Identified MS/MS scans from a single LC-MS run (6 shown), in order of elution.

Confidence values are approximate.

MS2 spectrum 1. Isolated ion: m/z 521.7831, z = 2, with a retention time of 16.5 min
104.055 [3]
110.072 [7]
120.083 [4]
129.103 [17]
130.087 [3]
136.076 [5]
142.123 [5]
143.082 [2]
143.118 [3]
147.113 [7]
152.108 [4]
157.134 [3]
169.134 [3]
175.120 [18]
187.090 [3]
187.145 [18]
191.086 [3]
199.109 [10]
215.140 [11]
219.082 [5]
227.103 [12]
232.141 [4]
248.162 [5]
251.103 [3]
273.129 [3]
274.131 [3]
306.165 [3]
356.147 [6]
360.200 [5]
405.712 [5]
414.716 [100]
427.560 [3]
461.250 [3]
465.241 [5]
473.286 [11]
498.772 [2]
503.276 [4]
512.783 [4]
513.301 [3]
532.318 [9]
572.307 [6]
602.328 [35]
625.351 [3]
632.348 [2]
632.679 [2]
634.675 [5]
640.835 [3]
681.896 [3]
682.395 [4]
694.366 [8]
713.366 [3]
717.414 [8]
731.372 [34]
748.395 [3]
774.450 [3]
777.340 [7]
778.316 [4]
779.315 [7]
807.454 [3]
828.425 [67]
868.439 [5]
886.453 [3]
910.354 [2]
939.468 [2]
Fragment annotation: 414.716: y7 2+ | 828.425: y7 | 602.328: y5 | 731.372: y6 | 187.145: a2 | 175.120: y1 | 227.103: PE internal | 215.140: b2 | 473.286: y4 | 199.109: TP internal | 356.147: PEE internal | 360.200: y3 | 405.712: y7-H2O 2+ | 868.439: b8 | 465.241: y8 2+ | 232.141: y2 | 713.366: y6-H2O
Peptide call: LTPEELQGR
Reliability: secure, 99%

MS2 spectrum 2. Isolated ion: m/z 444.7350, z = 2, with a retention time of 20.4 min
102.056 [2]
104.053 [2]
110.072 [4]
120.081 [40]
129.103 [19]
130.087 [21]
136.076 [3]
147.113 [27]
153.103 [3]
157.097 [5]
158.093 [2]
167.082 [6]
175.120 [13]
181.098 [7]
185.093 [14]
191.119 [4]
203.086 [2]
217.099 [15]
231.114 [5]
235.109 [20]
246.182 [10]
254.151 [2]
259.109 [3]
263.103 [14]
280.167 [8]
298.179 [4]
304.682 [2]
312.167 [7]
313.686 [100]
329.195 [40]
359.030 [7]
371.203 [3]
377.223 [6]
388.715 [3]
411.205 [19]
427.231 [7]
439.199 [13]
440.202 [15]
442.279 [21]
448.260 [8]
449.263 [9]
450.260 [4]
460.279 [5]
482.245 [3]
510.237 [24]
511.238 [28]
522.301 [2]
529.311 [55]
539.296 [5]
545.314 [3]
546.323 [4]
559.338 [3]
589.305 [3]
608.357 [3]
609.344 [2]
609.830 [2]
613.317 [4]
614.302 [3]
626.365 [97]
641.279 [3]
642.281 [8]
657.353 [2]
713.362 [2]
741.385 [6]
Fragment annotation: 313.686: y6 2+ | 626.365: y6 | 529.311: y5 | 329.195: y3 | 120.081: imm F | 442.279: y4 | 235.109: a2 | 185.093: PS internal | 263.103: b2 | 175.120: y1 | 280.167: PSL-H2O internal | 312.167: y3-NH3 | 741.385: y7 | 167.082: PS-H2O internal | 157.097: PS-CO internal | 298.179: PSL internal | 608.357: y6-H2O | 371.203: y7 2+ | 158.093: y1-NH3 | 304.682: y6-H2O 2+ | 609.344: y6-NH3
Peptide call: FDPSLPGR
Reliability: secure, 99%

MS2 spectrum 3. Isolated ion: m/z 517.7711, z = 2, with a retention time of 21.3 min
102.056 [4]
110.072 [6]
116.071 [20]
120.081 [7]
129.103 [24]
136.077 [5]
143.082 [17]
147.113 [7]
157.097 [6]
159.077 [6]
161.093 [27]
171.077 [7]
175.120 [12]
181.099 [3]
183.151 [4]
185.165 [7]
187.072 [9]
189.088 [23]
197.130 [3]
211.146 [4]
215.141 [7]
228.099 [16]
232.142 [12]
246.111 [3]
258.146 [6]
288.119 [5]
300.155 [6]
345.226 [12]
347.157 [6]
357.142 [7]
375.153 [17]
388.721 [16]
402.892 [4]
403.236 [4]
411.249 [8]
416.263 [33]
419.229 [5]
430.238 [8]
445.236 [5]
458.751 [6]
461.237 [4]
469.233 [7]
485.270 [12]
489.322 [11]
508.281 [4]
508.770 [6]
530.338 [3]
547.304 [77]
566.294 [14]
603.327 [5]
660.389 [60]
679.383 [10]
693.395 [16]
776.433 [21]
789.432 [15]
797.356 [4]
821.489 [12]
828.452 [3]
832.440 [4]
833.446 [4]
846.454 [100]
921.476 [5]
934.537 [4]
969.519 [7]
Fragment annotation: 846.454: y8 | 547.304: y5 | 660.389: y6 | 416.263: y4 | 161.093: a2 | 189.088: b2 | 375.153: b4 | 228.099: b3-H2O | 789.432: y7 | 232.142: y2 | 175.120: y1 | 345.226: y3 | 187.072: GE internal | 357.142: b4-H2O | 171.077: b2-H2O | 508.770: precursor-H2O 2+ | 159.077: TG internal | 300.155: GEI internal | 347.157: a4 | 288.119: TGE internal | 102.056: imm E | 246.111: b3
Peptide call: STGEIMAIGR
Reliability: secure, 99%
Probable co-eluting peptide: VGTPLFSNAK, charge 2, m/z 517.29; its peaks: 147.113: y1 | 157.097: b2 | 258.146: b3 | 419.229: y4 | 566.294: y5 | 679.383: y6 | 776.433: y7

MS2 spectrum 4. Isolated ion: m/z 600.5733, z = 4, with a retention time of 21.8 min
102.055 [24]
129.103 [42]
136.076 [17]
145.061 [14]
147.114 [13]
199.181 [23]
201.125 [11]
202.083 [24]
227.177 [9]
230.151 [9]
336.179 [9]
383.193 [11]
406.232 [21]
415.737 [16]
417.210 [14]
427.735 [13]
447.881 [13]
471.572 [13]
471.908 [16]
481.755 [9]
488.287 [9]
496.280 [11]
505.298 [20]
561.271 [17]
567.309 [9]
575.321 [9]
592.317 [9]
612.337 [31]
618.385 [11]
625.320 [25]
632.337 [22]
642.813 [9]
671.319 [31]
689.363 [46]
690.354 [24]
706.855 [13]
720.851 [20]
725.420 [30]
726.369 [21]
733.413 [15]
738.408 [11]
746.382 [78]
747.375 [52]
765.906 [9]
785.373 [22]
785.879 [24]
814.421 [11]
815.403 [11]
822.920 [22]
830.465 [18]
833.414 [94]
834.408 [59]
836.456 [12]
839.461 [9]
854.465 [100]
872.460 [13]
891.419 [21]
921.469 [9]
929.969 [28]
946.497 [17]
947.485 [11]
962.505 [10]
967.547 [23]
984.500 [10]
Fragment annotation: 929.969: y16 2+ | 102.055: imm E | 199.181: a2 | 822.920: y14 2+ | 872.460: y15 2+ | 738.408: b7-NH3 | 814.421: y14-NH3 2+ | 921.469: y16-NH3 2+ | 227.177: b2 | 765.906: y13 2+
Peptide call: ILSNIDVNNNEELNKASKEVR
Reliability: probable, 90%
Probable co-eluting peptide: KTPGVEIEISGGGSGNGIK, charge 3, m/z 600.66; its peaks: 147.114: y1 | 230.151: b2 | 488.287: y5 | 575.321: y6 | 612.337: b6 | 632.337: y7 | 689.363: y8 | 725.420: b7 | 746.382: y9 | 833.414: y10 | 854.465: b8 | 946.497: y11 | 967.547: b9

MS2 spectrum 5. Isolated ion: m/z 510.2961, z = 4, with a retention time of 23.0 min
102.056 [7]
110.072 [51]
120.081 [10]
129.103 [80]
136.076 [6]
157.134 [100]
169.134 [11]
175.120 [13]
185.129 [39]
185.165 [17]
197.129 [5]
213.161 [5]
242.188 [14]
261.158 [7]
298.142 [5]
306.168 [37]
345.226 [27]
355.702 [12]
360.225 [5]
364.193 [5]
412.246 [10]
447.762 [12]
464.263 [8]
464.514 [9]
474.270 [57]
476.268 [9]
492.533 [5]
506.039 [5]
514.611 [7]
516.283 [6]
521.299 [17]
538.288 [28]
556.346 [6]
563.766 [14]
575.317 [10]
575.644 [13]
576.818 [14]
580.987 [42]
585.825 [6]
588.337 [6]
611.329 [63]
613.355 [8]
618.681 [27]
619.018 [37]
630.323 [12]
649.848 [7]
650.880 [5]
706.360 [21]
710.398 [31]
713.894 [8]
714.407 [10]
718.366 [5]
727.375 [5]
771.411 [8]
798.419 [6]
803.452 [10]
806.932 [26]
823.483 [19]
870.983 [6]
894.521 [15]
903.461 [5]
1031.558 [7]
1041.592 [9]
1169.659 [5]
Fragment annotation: 157.134: a2 | 611.329: y5 | 474.270: y4 | 110.072: imm H | 580.987: y15 3+ | 185.129: b2 | 619.018: y16 3+ iso1 | 306.168: y5 2+ | 710.398: y6 | 538.288: y14 3+ | 618.681: y16 3+ | 345.226: y3 | 806.932: y14 2+ | 823.483: y7 | 521.299: y9 2+ | 185.165: LV-CO internal | 894.521: y8 | 576.818: y10-NH3 2+ | 242.188: LK internal | 175.120: y1 | 355.702: y6 2+ | 447.762: y8 2+ | 412.246: y7 2+ | 120.081: imm F | 1041.592: y9 | 464.514: y16 4+ iso1 | 476.268: y12 3+ | 464.263: y16 4+ | 713.894: y12 2+ | 771.411: y13 2+ | 514.611: y13 3+ | 649.848: y11 2+ | 102.056: imm E | 870.983: y15 2+ | 798.419: y14-NH3 2+ | 213.161: LV internal | 506.039: precursor-NH3 4+ | 1169.659: y10 | 492.533: y17 4+
Peptide call: AILKADKEQFALVHEGLR
Reliability: secure, 99%

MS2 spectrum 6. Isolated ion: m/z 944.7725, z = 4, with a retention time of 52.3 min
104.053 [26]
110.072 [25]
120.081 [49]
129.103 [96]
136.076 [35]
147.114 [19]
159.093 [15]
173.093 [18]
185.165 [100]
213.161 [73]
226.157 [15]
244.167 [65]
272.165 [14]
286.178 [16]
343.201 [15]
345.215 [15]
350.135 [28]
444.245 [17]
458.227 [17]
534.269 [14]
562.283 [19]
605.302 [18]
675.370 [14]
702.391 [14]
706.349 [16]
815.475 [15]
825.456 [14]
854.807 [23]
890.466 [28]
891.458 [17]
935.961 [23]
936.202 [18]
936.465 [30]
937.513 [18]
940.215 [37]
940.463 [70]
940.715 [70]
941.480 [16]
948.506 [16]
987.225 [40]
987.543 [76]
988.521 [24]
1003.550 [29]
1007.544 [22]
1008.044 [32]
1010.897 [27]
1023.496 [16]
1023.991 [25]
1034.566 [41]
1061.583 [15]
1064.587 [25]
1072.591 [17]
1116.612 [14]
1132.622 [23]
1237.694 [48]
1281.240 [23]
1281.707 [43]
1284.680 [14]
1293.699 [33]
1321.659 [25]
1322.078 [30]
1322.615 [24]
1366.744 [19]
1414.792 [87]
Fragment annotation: 185.165: a2 | 129.103: y1-H2O | 1414.792: y26 2+ | 213.161: b2 | 244.167: y2 | 120.081: imm F | 1237.694: y22 2+ | 1034.566: y29 3+ | 136.076: imm Y | 1008.044: y18 2+ iso1 | 350.135: FDS internal | 1010.897: y28 3+ | 104.053: imm M | 110.072: imm H | 1132.622: y20 2+ | 1007.544: y18 2+ | 562.283: b5 | 147.114: y1 | 345.215: y3 | 226.157: y2-H2O | 343.201: SLAA internal | 1284.680: b13-H2O | 675.370: b6 | 825.456: y22 3+
Peptide call: LVFDSLAAMPGLSPLHIGTLMGPMERIPLPLYTPK
Reliability: probable, 90%

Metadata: The study's record names Nitratidesulfovibrio vulgaris str. Hildenborough and Methanococcus maripaludis S2. Recorded for this sample: material: whole cells; medium: CCMA medium, anaerobic, 37 °C; time: stationary phase. Protein cleavage by trypsin. Acquisition: HCD on Orbitrap Exploris 480.